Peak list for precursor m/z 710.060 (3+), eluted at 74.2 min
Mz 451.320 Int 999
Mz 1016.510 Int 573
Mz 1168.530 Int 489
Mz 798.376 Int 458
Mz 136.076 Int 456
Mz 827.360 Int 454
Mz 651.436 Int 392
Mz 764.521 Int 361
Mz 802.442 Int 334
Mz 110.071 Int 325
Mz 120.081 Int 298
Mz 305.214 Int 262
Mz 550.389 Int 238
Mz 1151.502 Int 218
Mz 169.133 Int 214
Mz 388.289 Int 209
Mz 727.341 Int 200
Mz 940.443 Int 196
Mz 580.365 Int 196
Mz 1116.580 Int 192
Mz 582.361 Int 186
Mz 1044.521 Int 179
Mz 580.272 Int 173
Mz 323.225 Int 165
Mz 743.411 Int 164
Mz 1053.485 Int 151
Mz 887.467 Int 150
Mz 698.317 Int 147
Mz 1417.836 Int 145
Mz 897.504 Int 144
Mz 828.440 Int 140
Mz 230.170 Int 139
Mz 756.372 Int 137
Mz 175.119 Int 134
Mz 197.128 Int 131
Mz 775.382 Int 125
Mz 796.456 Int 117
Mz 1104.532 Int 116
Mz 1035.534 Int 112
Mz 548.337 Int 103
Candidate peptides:
  [+304.2071]-MM[+15.9949]DEINNPVLTVK[+304.2071] (55%)
  [+304.2071]-M[+15.9949]MDEINNPVLTVK[+304.2071] (40%)
Assignments under the best match:
y(1) 451.320
y(2) 550.389
y(3) 651.436
y(4) 764.521
b(3) 698.317
b(4) 827.360
b(5) 940.443
b(7) 1168.530
b(7)-CH4SO 1104.532
b(7)-NH3 1151.502
whole tag 305.214

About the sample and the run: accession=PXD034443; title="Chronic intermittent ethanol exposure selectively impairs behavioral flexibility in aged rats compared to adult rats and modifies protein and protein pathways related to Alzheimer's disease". Sample from Rattus norvegicus. The enzyme used for digestion was trypsin. MS used: Q Exactive HF.